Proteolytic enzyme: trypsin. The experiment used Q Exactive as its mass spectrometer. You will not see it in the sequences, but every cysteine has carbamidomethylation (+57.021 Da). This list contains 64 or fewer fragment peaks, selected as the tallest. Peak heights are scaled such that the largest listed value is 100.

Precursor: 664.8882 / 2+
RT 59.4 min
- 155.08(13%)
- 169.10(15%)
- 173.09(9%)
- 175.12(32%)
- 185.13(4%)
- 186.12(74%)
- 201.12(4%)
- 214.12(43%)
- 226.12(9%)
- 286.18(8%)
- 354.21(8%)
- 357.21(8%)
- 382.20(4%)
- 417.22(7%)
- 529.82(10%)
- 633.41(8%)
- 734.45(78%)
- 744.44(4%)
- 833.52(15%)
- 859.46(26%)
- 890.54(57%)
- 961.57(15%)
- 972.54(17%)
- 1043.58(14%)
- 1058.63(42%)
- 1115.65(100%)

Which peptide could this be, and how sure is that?
NVGPAGVTFVIVR 0.99

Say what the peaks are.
{"155.08": "int(GP)", "169.10": "int(PA)", "175.12": "y1", "186.12": "a2", "201.12": "int(VT)", "214.12": "b2", "226.12": "int(GPA)", "529.82": "y10(2+)", "633.41": "y5", "734.45": "y6", "833.52": "y7", "890.54": "y8", "961.57": "y9", "1058.63": "y10", "1115.65": "y11"}

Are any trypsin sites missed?
Missed cleavages: none.

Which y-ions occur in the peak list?
y1, y5, y6, y7, y8, y9, y10 and y11.

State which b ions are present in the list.
b2.